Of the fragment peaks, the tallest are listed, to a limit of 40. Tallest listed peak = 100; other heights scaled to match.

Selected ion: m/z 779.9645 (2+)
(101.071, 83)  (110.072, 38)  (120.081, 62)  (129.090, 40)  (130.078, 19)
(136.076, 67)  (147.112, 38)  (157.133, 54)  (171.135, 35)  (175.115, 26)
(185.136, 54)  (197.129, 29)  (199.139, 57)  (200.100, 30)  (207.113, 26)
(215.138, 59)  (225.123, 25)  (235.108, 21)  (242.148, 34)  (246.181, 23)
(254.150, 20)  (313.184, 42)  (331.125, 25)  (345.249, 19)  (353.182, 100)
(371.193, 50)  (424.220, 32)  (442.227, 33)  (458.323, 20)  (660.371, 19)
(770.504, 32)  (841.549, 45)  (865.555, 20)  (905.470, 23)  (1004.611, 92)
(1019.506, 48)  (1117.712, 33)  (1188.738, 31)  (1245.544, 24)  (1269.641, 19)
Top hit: ELQALYALQALVVK
Est. probability: 99%
Mods: none; Precursor mass error: +0.9 ppm; Intensity explained: 59%; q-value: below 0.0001; Protein match: Eukaryotic translation initiation factor 4 gamma 1 (EIF4G1, A0A8V0Z8Y0); Residues: 1569-1582; Neutral mass: 1557.914 Da; Residues whose order the peaks leave open: E1-Q3, L8-L11
Annotated peaks: 147.112: y1, 246.181: y2, 345.249: y3, 770.504: y7, 841.549: y8, 1004.611: y9, 1117.712: y10, 1188.738: y11, 371.193: b3, 442.227: b4, 225.123: b2-H2O, 353.182: b3-H2O, 424.220: b4-H2O, 215.138: a2, 200.100: int(QA), 207.113: int(YA-CO), 235.108: int(YA), 242.148: int(LQ), 313.184: int(LQA), 101.071: Imm-Q, 136.076: Imm-Y

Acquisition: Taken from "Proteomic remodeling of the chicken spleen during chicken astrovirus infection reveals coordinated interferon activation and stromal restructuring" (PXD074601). Sample: Gallus gallus. The digest was prepared with trypsin. Which instrument? Q Exactive.